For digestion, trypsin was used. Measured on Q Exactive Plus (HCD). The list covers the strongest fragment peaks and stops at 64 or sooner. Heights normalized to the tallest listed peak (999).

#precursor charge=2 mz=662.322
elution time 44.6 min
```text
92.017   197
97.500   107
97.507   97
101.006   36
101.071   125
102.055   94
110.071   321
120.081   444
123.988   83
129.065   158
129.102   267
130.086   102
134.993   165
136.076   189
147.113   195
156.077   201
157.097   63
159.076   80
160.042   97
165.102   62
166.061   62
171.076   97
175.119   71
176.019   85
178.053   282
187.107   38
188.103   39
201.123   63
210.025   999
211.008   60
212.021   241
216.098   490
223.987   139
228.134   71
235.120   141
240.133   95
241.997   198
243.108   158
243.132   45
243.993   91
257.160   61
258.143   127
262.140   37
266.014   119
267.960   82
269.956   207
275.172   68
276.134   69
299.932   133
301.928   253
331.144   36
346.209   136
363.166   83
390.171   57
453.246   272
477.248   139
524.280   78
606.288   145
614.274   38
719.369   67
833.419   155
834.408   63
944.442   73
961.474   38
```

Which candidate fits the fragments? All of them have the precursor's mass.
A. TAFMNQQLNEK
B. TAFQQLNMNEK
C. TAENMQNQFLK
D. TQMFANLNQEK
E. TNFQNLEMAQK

Choose E, TNFQNLEMAQK. Matches among the b and y ions: 1 for A, 1 for B, 1 for C, 1 for D and 10 for E.

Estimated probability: 99%
What each peak is: 147.113 y1; 275.172 y2; 346.209 y3; 477.248 y4; 606.288 y5; 719.369 y6; 833.419 y7; 961.474 y8; 216.098 b2; 363.166 b3; 129.102 y1-H2O; 130.086 y1-NH3; 257.160 y2-H2O; 258.143 y2-NH3; 944.442 y8-NH3; 188.103 a2; 331.144 int MAQ; 101.071 imm(Q); 102.055 imm(E); 120.081 imm(F)